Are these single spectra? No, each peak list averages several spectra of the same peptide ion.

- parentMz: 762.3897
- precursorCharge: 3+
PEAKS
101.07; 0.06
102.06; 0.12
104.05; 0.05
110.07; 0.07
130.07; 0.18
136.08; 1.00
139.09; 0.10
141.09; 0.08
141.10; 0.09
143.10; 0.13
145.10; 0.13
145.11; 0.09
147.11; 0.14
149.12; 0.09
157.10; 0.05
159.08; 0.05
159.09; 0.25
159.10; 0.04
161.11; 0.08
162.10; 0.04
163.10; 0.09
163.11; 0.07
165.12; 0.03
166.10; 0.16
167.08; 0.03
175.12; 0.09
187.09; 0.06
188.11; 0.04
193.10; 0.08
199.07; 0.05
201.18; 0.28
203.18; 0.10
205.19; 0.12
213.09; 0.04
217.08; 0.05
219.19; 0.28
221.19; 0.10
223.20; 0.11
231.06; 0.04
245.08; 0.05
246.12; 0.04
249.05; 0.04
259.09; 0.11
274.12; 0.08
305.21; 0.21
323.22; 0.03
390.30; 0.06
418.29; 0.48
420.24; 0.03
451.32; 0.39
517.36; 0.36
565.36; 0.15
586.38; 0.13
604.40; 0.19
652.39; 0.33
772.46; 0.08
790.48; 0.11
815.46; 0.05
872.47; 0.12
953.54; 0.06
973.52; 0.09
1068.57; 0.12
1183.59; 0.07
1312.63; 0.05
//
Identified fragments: 451.32 is y1 +K(+304.21), 565.36 is y2 +N, 652.39 is y3 +S, 815.46 is y4 +Y, 872.47 is y5 +G, 973.52 is y6 +T, 418.29 is b1 +(+304.21)-L, 517.36 is b2 +V, 604.40 is b3 +S, 790.48 is b4 +W, 953.54 is b5 +Y, 1068.57 is b6 +D, 1183.59 is b7 +N(+0.98), 1312.63 is b8 +E, 586.38 is b3-H2O, 772.46 is b4-H2O, 390.30 is a1, 159.08 is int. TG, 217.08 is int. N(+0.98)E-CO, 231.06 is int. DN(+0.98), 245.08 is int. N(+0.98)E, 246.12 is int. SW-CO, 274.12 is int. SW, 102.06 is Imm-E, 136.08 is Imm-Y, 159.09 is Imm-W, 305.21 is whole tag
Best hit: (+304.21)-LVSWYDN(+0.98)ETGYSNK(+304.21)
Confidence: very strong, 99%
Modifications: an iTRAQ 8-plex tag on the N-terminus, deamidation on N7 and an iTRAQ 8-plex tag on K14
Molecular formula: C89[13C]14H153N23[15N]2O33
Theoretical neutral mass: 2284.1473 Da
Cleavages seen: 13 of 13
Taxon: Escherichia coli

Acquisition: Sample species: Escherichia coli. Fragmentation used: HCD.